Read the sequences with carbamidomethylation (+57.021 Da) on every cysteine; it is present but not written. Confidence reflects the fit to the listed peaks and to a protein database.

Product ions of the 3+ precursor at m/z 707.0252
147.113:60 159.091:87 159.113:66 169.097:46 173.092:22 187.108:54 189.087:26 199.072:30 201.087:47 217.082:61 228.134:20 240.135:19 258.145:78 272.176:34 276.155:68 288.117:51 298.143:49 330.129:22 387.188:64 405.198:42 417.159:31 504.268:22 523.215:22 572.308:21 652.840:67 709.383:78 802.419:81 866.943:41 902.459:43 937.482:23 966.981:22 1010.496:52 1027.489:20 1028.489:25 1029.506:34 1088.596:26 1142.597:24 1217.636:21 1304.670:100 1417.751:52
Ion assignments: 147.113 (y1), 276.155 (y2), 405.198 (y3), 504.268 (y4), 1088.596 (y9), 1217.636 (y10), 1304.670 (y11), 652.840 (y11²⁺), 1417.751 (y12), 709.383 (y12²⁺), 802.419 (y13²⁺), 866.943 (y14²⁺), 902.459 (y15²⁺), 966.981 (y16²⁺), 1010.496 (y17²⁺), 187.108 (b2), 387.188 (b4), 258.145 (y2-H2O), 169.097 (b2-H2O), 298.143 (b3-H2O), 159.113 (a2), 173.092 (EA-CO internal), 189.087 (SE-CO internal), 199.072 (SE-H2O internal), 201.087 (EA internal), 217.082 (SE internal), 288.117 (SEA internal), 330.129 (EAE internal), 417.159 (SEAE internal), 159.091 (imm W)
Peptide: VSEAEWLSESLRDLVEEK
Confidence: 0.99
Runners-up: none close
Molecular formula: C92H147N23O34 | Bonds covered: 13 of 17 | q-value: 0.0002

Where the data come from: The study's record names Caenorhabditis elegans and Homo sapiens. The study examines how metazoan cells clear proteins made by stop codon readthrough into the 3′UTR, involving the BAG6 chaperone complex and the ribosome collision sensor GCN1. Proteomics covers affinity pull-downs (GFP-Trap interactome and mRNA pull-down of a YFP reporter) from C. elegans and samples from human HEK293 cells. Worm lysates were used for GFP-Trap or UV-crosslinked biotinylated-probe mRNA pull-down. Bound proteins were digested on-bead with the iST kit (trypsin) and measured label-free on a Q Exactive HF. The proteins underwent trypsin digestion. Mass spectrometer: Q Exactive HF. Fragmentation method: HCD.